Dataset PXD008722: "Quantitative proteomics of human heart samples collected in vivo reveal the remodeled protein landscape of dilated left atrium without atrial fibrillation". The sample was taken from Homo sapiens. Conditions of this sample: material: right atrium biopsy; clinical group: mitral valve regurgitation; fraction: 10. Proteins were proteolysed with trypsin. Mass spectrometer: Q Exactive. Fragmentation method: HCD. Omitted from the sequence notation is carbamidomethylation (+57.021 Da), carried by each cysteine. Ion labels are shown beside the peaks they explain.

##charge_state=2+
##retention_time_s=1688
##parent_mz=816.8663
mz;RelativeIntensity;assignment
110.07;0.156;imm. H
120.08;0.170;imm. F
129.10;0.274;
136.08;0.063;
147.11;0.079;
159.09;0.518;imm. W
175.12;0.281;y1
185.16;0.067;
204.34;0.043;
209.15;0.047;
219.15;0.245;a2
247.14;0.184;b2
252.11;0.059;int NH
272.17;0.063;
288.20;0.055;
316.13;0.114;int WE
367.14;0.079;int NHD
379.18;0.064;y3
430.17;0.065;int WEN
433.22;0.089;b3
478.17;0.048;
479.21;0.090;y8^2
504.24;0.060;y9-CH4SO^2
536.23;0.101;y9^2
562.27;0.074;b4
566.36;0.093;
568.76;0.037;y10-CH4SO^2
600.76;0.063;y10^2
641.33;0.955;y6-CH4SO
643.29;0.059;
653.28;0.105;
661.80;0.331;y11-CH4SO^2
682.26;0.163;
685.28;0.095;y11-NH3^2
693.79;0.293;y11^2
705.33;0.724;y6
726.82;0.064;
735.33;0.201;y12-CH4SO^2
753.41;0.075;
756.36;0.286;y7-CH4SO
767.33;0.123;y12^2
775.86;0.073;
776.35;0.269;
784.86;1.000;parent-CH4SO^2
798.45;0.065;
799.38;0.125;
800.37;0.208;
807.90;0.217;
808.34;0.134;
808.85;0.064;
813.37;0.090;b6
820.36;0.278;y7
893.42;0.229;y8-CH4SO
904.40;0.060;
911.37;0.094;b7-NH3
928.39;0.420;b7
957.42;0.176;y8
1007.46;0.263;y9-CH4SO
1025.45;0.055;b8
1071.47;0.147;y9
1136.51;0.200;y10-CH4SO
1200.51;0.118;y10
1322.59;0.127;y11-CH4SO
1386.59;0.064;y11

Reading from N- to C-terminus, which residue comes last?
R = arginine.

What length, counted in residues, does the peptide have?
Residue count: 13.

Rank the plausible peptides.
- VFWENHDPTQGM[Oxidation]R (99%)

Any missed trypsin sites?
None were missed.

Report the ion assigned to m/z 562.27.
It is b4 at m/z 562.27: the first 4 residues (VFWE), charge 1+.

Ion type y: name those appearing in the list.
y1, y3, y6, y7, y8, y9, y10, y11 and y12.